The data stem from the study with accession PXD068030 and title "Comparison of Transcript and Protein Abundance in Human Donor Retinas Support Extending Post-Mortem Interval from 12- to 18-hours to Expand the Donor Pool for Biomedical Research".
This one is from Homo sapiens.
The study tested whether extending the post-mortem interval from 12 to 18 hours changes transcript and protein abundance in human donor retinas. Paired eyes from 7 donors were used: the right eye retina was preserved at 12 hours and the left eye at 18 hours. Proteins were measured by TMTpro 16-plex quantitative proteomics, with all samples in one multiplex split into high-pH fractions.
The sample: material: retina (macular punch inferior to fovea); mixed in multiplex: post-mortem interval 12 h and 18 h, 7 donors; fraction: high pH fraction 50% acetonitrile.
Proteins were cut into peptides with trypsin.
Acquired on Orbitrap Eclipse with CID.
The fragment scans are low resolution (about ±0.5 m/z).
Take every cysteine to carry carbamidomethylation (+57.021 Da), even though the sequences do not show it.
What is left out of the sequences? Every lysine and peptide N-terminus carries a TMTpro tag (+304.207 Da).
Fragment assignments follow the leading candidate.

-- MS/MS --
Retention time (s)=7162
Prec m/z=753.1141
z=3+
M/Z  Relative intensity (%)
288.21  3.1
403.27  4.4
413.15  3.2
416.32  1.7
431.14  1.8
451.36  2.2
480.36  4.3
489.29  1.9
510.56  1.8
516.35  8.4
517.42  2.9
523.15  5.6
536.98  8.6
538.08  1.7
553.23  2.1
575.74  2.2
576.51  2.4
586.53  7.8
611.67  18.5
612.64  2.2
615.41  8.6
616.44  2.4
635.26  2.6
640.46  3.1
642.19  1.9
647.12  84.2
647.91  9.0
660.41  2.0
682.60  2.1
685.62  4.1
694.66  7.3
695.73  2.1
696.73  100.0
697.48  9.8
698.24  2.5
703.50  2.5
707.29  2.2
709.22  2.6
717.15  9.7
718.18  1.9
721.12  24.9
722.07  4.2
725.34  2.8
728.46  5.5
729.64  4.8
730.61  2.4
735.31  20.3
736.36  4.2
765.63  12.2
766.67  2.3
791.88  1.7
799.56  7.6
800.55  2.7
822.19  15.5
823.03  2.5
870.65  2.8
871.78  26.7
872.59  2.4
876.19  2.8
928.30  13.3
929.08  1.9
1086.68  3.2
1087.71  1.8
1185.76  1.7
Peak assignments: 288.21 = y2; 403.27 = y3; 516.35 = y4; 615.41 = y5; 728.46 = y6; 799.56 = y7; 870.65 = y8; 1086.68 = y10; 1185.76 = y11; 703.50 = b3; 536.98 = b6(2+); 765.63 = b11(2+); 822.19 = b12(2+); 871.78 = b13(2+); 928.30 = b14(2+); 721.12 = b10-18(2+); 616.44 = y5 isotope; 800.55 = y7 isotope; 1087.71 = y10 isotope
Proposed peptide: LVWQQLVDTAALVIDLR [fairly high, 90%]
Modifications: only the fixed ones; Chemical formula: C98[13C]7H174N24[15N]2O28; Protein: Retinol-binding protein 3 (RBP3, P10745); Taxon: Homo sapiens; Measured neutral mass: 2256.320 Da